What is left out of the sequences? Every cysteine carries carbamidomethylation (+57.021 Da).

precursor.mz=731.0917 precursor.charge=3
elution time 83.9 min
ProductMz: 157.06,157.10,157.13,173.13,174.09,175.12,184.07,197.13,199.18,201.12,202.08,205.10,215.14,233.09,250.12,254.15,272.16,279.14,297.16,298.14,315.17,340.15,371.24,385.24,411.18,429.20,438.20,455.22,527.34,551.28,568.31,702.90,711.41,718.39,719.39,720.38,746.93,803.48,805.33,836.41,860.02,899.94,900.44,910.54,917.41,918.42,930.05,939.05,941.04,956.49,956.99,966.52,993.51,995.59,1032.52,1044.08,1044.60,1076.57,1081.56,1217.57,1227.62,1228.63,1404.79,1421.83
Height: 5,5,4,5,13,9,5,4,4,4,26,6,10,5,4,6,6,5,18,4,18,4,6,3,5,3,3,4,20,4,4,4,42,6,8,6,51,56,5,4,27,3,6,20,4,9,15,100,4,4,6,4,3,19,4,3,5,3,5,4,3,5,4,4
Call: NSIGTLIAPLLANTIGDRPVR
Estimated confidence: 99%
Mods: none | Monoisotopic mass: 2190.2485 Da | Bond coverage: 10 of 20 | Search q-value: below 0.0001 | Species: Nasonia vitripennis | Order taken from the database: N1-S2, P9-D17, P19-V20
Marked peaks:
  175.12 y1
  371.24 y3
  527.34 y4
  1421.83 y13
  711.41 y13++
  746.93 y14++
  803.48 y15++
  860.02 y16++
  910.54 y17++
  939.05 y18++
  995.59 y19++
  202.08 b2
  315.17 b3
  1404.79 y13-NH3
  702.90 y13-NH3++
  930.05 y18-H2O++
  184.07 b2-H2O
  297.16 b3-H2O
  298.14 b3-NH3
  455.22 b5-H2O
  568.31 b6-H2O
  174.09 a2
  173.13 int SI-CO
  197.13 int PV
  201.12 int SI
  215.14 int TL
  254.15 int IGT-H2O
  272.16 int IGT
  385.24 int IGTL

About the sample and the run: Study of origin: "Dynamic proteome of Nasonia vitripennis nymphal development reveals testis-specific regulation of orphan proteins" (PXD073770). Biological source: Nasonia vitripennis. Proteolytic enzyme: trypsin. Instrument used: Q Exactive HF.